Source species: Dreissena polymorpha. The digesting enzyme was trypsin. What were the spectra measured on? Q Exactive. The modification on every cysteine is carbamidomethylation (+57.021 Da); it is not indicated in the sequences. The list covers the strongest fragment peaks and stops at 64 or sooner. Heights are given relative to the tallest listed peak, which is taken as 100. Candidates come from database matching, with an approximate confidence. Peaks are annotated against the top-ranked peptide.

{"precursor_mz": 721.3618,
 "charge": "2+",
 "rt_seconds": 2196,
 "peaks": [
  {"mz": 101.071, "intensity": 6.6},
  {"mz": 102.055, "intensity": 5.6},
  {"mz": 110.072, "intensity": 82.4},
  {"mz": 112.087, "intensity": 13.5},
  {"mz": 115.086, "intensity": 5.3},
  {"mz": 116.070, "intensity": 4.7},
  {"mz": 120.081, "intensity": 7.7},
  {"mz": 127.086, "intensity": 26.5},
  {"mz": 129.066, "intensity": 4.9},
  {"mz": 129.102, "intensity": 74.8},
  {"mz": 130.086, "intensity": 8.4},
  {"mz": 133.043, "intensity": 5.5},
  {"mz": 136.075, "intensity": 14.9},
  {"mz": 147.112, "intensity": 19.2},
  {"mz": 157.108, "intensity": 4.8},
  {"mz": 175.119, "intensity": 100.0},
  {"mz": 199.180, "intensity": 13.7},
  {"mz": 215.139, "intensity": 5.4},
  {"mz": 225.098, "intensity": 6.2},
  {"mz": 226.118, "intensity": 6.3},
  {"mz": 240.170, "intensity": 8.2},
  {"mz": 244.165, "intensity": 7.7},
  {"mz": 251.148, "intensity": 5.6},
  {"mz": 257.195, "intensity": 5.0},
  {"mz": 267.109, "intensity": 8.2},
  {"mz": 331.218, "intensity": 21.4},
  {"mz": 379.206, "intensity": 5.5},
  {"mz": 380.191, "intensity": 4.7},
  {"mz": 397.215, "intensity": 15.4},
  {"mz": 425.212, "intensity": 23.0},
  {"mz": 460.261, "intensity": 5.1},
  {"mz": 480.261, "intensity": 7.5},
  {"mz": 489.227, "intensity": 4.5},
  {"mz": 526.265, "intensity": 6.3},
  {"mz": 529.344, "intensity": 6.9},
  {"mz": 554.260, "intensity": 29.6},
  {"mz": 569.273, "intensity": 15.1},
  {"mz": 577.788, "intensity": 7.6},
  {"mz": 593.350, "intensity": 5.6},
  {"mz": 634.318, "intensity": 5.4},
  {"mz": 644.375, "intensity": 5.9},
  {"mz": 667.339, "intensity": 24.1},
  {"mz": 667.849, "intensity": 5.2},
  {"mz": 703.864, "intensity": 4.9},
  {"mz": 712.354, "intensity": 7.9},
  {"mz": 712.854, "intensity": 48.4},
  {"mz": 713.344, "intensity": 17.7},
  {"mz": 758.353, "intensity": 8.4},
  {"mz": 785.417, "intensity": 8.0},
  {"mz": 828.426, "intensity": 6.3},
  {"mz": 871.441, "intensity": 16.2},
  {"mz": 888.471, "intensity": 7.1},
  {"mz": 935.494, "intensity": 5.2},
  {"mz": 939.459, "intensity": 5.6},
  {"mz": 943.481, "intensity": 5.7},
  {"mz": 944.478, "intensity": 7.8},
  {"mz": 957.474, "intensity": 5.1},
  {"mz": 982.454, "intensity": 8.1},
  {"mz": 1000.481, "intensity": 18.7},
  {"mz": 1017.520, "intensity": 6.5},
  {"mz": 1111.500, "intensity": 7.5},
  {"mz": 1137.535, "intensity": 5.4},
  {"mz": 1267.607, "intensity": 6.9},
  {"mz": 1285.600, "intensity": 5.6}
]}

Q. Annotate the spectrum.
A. 175.119 -> y1 +R, 331.218 -> y2 +R, 460.261 -> y3 +E, 888.471 -> y6 +LWE, 1017.520 -> y7 +E, 577.788 -> y8^2 +H, 425.212 -> b4, 554.260 -> b5 +E, 667.339 -> b6 +L, 982.454 -> b8 +WE, 1111.500 -> b9 +E, 1267.607 -> b10 +R, 634.318 -> b10^2, 157.108 -> y1-18, 758.353 -> y5-17, 871.441 -> y6-17, 1000.481 -> y7-17, 1137.535 -> y8-17, 569.273 -> y8-17^2, 526.265 -> a5, 712.354 -> parent-18^2, 712.854 -> parent-17^2, 251.148 -> LH internal, 267.109 -> HE internal, 380.191 -> LHE internal, 102.055 -> imm(E), 110.072 -> imm(H), 112.087 -> imm(R-17)

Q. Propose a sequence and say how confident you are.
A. SSLHELWEERR
Estimated confidence: 0.99

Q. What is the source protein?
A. SH3 domain-containing protein (DPMN_194384, A0A9D3XYY4), residues 53 to 63; the same sequence is also encoded elsewhere (other genes: 1).

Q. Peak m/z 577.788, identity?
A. m/z 577.788, ion y8^2, the last 8 residues (HELWEERR), charge 2+.

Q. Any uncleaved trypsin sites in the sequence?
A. 1; cleavage was missed after R10.

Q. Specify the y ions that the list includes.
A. y1, y2, y3, y6, y7 and y8.